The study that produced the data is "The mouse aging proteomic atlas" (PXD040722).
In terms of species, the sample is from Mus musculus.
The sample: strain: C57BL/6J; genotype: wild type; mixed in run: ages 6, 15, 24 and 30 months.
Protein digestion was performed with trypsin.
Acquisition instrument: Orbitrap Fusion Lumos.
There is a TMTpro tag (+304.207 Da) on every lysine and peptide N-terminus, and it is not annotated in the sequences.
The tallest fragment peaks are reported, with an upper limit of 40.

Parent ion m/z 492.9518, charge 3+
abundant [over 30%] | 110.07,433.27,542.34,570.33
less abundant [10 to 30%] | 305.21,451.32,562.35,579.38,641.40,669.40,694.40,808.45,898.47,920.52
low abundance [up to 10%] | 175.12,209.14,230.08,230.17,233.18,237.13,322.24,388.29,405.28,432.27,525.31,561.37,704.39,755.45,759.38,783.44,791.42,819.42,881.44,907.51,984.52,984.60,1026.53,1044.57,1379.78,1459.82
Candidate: QHVNDQK (confidence 0.99)
PTMs: only the fixed ones
Elemental formula: C51[13C]14H107N15[15N]4O19
Monoisotopic mass: 1475.8342 Da
Matched intensity: 87%
Cleavages seen: 6 of 6
Protein match: Cingulin (Cgn, P59242)
Species: Mus musculus
Observed mass: 1475.834 Da
Interpreted peaks:
* 110.07 = imm H
* 209.14 = HV-CO internal
* 230.08 = ND internal
* 237.13 = HV internal
* 305.21 = cleaved tag
* 405.28 = a1+
* 433.27 = b1+
* 451.32 = y1+
* 542.34 = a2+
* 561.37 = y2-H2O+
* 562.35 = y2-NH3+
* 570.33 = b2+
* 579.38 = y2+
* 641.40 = a3+
* 669.40 = b3+
* 694.40 = y3+
* 755.45 = a4+
* 783.44 = b4+
* 791.42 = y4-NH3+
* 808.45 = y4+
* 881.44 = b5-NH3+
* 898.47 = b5+
* 907.51 = y5+
* 1026.53 = b6+
* 1044.57 = y6+